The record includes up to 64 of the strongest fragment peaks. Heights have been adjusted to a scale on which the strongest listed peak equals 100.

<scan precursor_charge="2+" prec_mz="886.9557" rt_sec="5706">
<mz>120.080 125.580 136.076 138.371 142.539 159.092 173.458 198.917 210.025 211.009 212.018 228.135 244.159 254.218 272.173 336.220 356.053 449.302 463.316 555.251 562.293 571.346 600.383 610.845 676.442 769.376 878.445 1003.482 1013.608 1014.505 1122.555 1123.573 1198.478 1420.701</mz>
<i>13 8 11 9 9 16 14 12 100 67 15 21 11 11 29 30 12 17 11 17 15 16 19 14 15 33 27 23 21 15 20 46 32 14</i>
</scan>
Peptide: WMEANQHSLNILGQK[Label:2H(4)]
Conf.: more likely than not
Measured neutral mass: 1771.897 Da
Annotated peaks: 336.220: y3 +GQK[Label:2H(4)]; 449.302: y4 +L; 676.442: y6 +NI; 1013.608: y9 +HSL; 571.346: y10²⁺ +Q; 1420.701: b12-NH3; 878.445: parent-NH3²⁺; 159.092: immonium W

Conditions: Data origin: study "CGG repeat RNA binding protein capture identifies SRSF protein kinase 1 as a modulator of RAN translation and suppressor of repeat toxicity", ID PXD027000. The analysed material came from Homo sapiens. Experimental condition: strain: HEK293T; material: cells; extract: FLAG pull-down of PP7-tagged RNA. The digest was prepared with trypsin. Which instrument and fragmentation? Orbitrap Fusion and HCD.